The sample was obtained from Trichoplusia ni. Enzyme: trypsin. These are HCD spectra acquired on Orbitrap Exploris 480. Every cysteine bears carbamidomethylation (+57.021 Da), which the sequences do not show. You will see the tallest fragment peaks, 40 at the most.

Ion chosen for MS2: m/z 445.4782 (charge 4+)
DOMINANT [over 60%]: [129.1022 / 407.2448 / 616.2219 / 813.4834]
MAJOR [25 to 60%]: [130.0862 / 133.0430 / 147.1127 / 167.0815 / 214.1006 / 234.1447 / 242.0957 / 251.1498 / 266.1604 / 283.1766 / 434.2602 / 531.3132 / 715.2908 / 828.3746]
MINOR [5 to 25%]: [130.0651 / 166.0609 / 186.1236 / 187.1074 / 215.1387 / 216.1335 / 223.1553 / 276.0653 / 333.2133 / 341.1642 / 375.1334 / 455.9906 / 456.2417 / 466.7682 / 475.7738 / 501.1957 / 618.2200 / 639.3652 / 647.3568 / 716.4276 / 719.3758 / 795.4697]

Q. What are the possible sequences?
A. [Gln->pyro-Glu]-QMVCDVLHPGKPTVSK (0.99)

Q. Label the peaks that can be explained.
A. [(129.10, "y1-H2O"), (130.09, "y1-NH3"), (133.04, "immonium C(cam)"), (147.11, "y1"), (216.13, "y2-H2O"), (234.14, "y2"), (266.16, "y5++"), (283.18, "PGK internal"), (333.21, "y3"), (375.13, "VCD internal"), (407.24, "y8++"), (434.26, "y4"), (466.77, "y9-H2O++"), (475.77, "y9++"), (531.31, "y5"), (639.37, "y12++"), (716.43, "y7"), (719.38, "y13++"), (795.47, "y8-H2O"), (813.48, "y8")]